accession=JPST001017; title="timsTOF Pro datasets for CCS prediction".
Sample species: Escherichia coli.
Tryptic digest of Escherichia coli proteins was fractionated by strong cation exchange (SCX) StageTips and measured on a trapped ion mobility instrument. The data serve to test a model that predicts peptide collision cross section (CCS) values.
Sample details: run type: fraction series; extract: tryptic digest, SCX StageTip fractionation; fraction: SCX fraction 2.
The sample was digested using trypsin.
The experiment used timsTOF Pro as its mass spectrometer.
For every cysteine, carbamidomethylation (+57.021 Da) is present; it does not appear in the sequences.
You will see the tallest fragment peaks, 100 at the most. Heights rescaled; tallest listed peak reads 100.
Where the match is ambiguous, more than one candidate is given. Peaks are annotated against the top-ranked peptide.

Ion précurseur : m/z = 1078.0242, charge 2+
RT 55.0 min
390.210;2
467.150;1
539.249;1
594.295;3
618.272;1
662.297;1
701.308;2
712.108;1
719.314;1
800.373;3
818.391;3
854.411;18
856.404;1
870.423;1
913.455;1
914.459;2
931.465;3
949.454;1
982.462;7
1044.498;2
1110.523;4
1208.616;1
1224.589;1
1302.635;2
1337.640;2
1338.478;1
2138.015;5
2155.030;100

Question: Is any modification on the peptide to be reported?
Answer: No modification to report.

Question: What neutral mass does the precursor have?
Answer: The m/z less the proton mass (1.00728), all multiplied by 2, is 2154.034 Da.

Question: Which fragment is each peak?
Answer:
y3 +NTR 390.210
y5 +GF 594.295
y7 +PY 854.411
y8 +Q 982.462
y9 +Q 1110.523
y10 +N 1224.589
y11 +L 1337.640
y17(2+) 949.454
b7 662.297
b8 +G 719.314
b9 +V 818.391
b10 +L 931.465
b8-18 701.308
b9-18 800.373
b10-18 913.455
precursor 2155.030

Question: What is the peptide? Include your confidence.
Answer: GTVSTESGVLNQQPYGFNTR (prob. 99%)

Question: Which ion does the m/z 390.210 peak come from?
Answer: At m/z 390.210: y3, corresponding to the last 3 residues (NTR), charge 1+.

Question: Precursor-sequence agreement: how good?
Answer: -0.1 ppm, based on a calculated m/z of 1078.0244.